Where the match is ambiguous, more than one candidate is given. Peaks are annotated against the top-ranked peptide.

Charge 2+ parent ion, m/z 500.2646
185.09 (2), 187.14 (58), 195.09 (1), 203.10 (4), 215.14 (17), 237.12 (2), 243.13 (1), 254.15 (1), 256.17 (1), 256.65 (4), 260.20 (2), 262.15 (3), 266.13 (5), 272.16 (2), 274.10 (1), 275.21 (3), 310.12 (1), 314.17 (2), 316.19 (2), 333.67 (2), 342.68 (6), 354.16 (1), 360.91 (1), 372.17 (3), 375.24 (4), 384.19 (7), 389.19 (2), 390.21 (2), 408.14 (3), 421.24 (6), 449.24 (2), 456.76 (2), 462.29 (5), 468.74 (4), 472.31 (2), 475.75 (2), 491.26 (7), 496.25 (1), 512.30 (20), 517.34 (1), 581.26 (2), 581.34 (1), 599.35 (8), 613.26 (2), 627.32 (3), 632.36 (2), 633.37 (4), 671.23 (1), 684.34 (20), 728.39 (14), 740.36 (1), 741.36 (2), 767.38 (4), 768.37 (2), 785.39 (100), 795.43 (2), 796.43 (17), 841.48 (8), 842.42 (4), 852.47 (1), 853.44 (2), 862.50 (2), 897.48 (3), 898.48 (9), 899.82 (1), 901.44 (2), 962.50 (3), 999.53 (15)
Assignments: a2 187.14 | b2 215.14 | internal LTG-H2O 254.15 | y4++ 256.65 | y2 262.15 | internal LTG 272.16 | internal TGD 274.10 | internal GDH 310.12 | y5++ 314.17 | b3 316.19 | y6-H2O++ 333.67 | y6++ 342.68 | y3 375.24 | y7-H2O++ 384.19 | precursor-H2O++ 491.26 | y4 512.30 | y5 627.32 | y6 684.34 | y7-H2O 767.38 | y7-NH3 768.37 | y7 785.39 | y8 898.48 | precursor 999.53
Shortlist:
1. TLTGDHLSR (confidence 99%)
Monoisotopic mass: 998.5145 Da | Mass error: +0.1 ppm | Explained intensity: 67% | Cleavages seen: 7 of 8 | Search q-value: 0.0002 | Protein match: Pre-rRNA-processing protein PNO1 (PNO1, Q99216) | Location: 192-200 | Organism: Saccharomyces cerevisiae | Observed mass: 998.515 Da

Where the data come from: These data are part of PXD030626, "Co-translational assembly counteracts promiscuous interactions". Derived from Saccharomyces cerevisiae. Experimental condition: material: affinity pull-down eluate. The protein sample was treated with trypsin for digestion. The spectra were recorded on Orbitrap Fusion Lumos. Fragments with a clear isotope pattern were recalculated as singly charged ions.